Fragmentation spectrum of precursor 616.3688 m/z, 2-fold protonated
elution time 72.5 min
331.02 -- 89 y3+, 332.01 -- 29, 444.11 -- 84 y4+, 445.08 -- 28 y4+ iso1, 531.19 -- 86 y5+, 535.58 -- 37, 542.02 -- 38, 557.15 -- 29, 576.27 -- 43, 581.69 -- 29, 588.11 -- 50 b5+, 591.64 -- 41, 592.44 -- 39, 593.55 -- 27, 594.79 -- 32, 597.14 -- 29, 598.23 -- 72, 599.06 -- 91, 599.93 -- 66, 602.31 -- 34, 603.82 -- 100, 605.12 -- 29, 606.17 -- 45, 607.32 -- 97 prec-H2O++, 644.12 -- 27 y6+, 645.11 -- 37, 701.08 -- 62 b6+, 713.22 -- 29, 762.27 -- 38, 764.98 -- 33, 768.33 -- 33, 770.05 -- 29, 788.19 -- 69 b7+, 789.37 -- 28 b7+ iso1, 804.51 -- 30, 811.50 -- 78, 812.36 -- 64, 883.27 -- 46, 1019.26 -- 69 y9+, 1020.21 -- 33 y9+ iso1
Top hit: VLDFLISLPSK (50%) or VIDFLISLPSK (50%)
Measured neutral mass: 1230.723 Da

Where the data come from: Peptides were produced with trypsin as the protease. Acquired with CID fragmentation. Fragment tolerance: 0.5 m/z.